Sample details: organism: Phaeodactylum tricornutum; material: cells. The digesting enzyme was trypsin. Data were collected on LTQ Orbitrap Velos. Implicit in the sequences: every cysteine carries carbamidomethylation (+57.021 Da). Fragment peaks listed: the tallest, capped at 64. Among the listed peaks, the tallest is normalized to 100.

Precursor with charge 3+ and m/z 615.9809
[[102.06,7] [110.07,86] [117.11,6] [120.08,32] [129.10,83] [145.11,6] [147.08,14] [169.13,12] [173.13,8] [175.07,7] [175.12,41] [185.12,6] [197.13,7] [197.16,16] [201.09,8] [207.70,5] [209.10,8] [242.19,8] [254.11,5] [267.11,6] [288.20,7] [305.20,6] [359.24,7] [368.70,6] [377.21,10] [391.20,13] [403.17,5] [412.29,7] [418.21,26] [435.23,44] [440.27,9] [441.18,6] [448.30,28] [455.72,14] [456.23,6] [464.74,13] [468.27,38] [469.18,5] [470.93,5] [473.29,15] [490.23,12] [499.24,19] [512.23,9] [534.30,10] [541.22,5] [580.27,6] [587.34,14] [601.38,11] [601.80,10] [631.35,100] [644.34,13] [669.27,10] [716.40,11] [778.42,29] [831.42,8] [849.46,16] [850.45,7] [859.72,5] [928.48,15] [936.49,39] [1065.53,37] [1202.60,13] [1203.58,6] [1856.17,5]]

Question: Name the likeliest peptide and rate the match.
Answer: KLAEMAHESAFPVPYR (99%)

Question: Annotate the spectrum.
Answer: immonium E at 102.06; immonium H at 110.07; immonium F at 120.08; int PV-28 at 169.13; y1 at 175.12; int PV at 197.13; int AE at 201.09; int AH at 209.10; b2 at 242.19; int HE at 267.11; b7(2+) at 391.20; int AEMA at 403.17; y3-17 at 418.21; y3 at 435.23; b8(2+) at 455.72; b9-18(2+) at 490.23; b9(2+) at 499.24; y4 at 534.30; y10(2+) at 601.80; y5 at 631.35; b6 at 644.34; y6 at 778.42; y7 at 849.46; y8 at 936.49; y9 at 1065.53; y10 at 1202.60

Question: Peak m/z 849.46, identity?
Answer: Ion y7 is the peak at m/z 849.46: the last 7 residues (AFPVPYR), charge 1+.

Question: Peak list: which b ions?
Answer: b2, b6, b7, b8 and b9.

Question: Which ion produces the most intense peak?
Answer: You are looking at y5 at m/z 631.35, which corresponds to the last 5 residues (PVPYR), charge 1+.